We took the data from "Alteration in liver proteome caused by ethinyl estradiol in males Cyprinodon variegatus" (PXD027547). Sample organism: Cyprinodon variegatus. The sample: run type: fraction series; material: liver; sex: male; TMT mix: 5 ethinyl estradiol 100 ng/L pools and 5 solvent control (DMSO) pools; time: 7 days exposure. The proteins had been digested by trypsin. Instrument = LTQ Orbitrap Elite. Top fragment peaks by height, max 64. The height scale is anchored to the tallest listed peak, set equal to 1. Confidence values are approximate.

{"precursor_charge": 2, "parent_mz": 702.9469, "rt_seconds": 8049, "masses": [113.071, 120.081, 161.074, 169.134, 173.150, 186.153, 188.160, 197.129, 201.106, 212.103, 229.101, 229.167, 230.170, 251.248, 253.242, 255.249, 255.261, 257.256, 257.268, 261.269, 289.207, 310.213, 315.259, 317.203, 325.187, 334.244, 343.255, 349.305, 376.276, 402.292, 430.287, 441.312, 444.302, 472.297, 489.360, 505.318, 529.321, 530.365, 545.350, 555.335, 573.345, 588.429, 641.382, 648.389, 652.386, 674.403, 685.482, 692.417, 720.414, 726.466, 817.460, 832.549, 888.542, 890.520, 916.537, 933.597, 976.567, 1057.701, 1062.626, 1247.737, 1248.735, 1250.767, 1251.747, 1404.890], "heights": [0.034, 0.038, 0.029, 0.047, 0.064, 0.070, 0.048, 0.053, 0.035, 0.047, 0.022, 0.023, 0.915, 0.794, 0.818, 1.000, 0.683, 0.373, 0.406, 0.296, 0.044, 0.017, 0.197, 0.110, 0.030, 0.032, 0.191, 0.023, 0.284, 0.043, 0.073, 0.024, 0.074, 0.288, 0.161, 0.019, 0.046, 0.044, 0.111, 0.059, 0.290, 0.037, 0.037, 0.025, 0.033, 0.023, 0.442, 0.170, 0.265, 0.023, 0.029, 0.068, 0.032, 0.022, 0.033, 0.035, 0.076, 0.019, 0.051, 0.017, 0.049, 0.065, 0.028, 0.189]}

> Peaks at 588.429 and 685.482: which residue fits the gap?
The gap comes to 97.053. The residue that fits is proline (P), residue mass 97.053.

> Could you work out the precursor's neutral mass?
By the relation M = (m/z − 1.00728) × 2, M is 1403.879 Da.

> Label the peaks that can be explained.
230.17 (whole tag) | 685.48 (y4) | 573.35 (b3) | 472.30 (b2) | 376.28 (y1) | 720.41 (b4) | 315.26 (a1) | 343.26 (b1) | 1404.89 (prec) | 692.42 (a4) | 489.36 (y2) | 545.35 (a3) | 444.30 (a2) | 832.55 (y5) | 555.34 (b3-H2O) | 120.08 (immonium F) | 588.43 (y3) | 933.60 (y6) | 916.54 (b6) | 888.54 (a6) | 817.46 (b5) | 310.21 (int. PVL)

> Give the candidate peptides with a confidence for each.
(tmt)-IETFPVLK(tmt)
Confidence in the match: 0.99
Could also be: none

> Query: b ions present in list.
b1, b2, b3, b4, b5 and b6.

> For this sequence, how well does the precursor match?
The calculated value is m/z 702.9470, and the resulting error is -0.1 ppm.